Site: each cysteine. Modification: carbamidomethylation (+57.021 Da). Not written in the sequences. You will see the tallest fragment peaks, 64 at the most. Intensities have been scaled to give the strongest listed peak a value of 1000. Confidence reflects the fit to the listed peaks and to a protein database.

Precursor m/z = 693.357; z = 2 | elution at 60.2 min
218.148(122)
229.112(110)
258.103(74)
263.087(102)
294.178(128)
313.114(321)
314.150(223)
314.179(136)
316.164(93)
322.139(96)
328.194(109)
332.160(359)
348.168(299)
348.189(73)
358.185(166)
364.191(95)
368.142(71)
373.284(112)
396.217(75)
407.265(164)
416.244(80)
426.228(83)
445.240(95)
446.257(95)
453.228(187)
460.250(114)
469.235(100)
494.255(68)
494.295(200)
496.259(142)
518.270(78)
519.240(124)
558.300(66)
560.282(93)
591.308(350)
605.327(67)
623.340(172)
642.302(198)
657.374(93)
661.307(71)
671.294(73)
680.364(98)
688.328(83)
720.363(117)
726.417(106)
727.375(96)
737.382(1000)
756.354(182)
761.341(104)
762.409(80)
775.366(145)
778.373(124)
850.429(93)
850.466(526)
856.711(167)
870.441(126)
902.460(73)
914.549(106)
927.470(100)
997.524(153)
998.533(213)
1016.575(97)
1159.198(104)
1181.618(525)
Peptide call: GFPSFINESIFK
Assignment confidence: 0.99
Runners-up: none
Mods: none
Calculated monoisotopic mass: 1384.7027 Da
Intensity explained: 42%
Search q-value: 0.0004
Order not fixed by the main ion series: G1-F2, P3-S4, F11-K12
What each peak is: y6 = 737.382, y7 = 850.466, y10 = 1181.618, int(FPS) = 332.160, y10++ = 591.308, int(FPS-H2O) = 314.150, y4 = 494.295, y5 = 623.340, y3 = 407.265, y8 = 997.524, y2 = 294.178, y6-NH3 = 720.363, int(PSFINE) = 688.328, int(SFI) = 348.189, y5-H2O = 605.327

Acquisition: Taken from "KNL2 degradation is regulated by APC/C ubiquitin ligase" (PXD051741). The sample was sourced from Arabidopsis thaliana. Sample details: extract: IgG bead affinity purification, in-gel tryptic digest. Digest: trypsin. The mass spectrometer was maXis.